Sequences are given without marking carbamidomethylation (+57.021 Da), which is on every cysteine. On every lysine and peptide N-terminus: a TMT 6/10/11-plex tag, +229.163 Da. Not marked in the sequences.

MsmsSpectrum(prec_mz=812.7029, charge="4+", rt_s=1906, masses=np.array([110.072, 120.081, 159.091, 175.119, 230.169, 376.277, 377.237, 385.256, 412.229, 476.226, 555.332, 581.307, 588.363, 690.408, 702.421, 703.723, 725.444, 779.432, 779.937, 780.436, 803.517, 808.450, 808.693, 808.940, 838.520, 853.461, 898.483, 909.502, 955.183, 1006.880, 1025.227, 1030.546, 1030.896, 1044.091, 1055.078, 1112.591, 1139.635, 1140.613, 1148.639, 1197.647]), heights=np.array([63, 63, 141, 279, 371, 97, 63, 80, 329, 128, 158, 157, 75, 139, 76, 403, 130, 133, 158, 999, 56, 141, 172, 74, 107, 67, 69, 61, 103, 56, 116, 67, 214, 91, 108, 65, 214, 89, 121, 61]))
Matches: {"PVELGLWDGPLSLSEVEQKPAHPLR + a sodium ion in place of a proton (+21.982 Da) (site open)": "tentative, 40%"}
Neutral mass: 3246.782 Da
Marked peaks: imm H at 110.072; imm W at 159.091; y1 at 175.119; intact tag at 230.169; y3 at 385.256; b3 at 555.332; y8++ at 588.363; y6 at 690.408; y10++ at 702.421; y17+++ at 703.723; b5 at 725.444; precursor-NH3++++ at 808.450; b6 at 838.520; y22+++ at 898.483; b22+++ at 955.183; b24+++ at 1025.227; y17++ at 1055.078; y18++ at 1112.591; b8 at 1139.635

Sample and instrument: The sample is from Gallus gallus. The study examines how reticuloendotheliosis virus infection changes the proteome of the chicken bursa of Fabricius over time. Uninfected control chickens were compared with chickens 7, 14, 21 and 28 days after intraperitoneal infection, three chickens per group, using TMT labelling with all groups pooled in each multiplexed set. Sample conditions: strain: specific-pathogen-free chicken; material: bursa of Fabricius; fraction: 5. Proteins were cut into peptides with trypsin. Setup: Q Exactive Plus, HCD.